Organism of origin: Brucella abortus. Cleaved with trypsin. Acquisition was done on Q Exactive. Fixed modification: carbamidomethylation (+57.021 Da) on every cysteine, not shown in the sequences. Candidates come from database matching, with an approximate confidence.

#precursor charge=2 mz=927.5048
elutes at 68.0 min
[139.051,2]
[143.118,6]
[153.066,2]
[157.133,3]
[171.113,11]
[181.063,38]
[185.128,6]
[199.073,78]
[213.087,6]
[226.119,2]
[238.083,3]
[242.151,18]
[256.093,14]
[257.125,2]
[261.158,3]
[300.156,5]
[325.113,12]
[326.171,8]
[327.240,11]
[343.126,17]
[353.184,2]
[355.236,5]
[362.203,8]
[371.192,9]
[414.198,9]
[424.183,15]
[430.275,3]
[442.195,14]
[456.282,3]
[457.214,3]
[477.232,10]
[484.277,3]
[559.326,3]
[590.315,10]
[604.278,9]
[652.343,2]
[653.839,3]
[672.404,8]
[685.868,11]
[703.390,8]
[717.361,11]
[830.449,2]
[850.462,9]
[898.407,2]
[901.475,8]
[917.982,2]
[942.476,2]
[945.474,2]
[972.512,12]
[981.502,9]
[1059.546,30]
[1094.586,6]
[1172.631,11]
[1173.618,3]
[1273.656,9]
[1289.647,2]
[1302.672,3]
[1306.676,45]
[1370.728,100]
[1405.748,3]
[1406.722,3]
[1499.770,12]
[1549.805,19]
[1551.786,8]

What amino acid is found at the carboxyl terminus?
Arginine [R].

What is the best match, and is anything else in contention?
{"ALGLEPTLSANDIEALAR": "almost certain"}

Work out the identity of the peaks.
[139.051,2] [unassigned]
[143.118,6] [unassigned]
[153.066,2] [unassigned]
[157.133,3] [a2]
[171.113,11] [unassigned]
[181.063,38] [unassigned]
[185.128,6] [b2]
[199.073,78] [unassigned]
[213.087,6] [unassigned]
[226.119,2] [unassigned]
[238.083,3] [unassigned]
[242.151,18] [b3]
[256.093,14] [unassigned]
[257.125,2] [unassigned]
[261.158,3] [unassigned]
[300.156,5] [int GLE]
[325.113,12] [unassigned]
[326.171,8] [unassigned]
[327.240,11] [a4]
[343.126,17] [unassigned]
[353.184,2] [unassigned]
[355.236,5] [b4]
[362.203,8] [unassigned]
[371.192,9] [unassigned]
[414.198,9] [int ANDI]
[424.183,15] [unassigned]
[430.275,3] [y4]
[442.195,14] [unassigned]
[456.282,3] [a5]
[457.214,3] [unassigned]
[477.232,10] [unassigned]
[484.277,3] [b5]
[559.326,3] [y5]
[590.315,10] [unassigned]
[604.278,9] [unassigned]
[652.343,2] [unassigned]
[653.839,3] [unassigned]
[672.404,8] [y6]
[685.868,11] [y13²⁺]
[703.390,8] [unassigned]
[717.361,11] [unassigned]
[830.449,2] [unassigned]
[850.462,9] [unassigned]
[898.407,2] [unassigned]
[901.475,8] [y8]
[917.982,2] [unassigned]
[942.476,2] [unassigned]
[945.474,2] [unassigned]
[972.512,12] [y9]
[981.502,9] [unassigned]
[1059.546,30] [y10]
[1094.586,6] [unassigned]
[1172.631,11] [y11]
[1173.618,3] [unassigned]
[1273.656,9] [unassigned]
[1289.647,2] [unassigned]
[1302.672,3] [unassigned]
[1306.676,45] [unassigned]
[1370.728,100] [y13]
[1405.748,3] [unassigned]
[1406.722,3] [b14-H2O]
[1499.770,12] [y14]
[1549.805,19] [unassigned]
[1551.786,8] [unassigned]

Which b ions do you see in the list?
b2, b3, b4 and b5.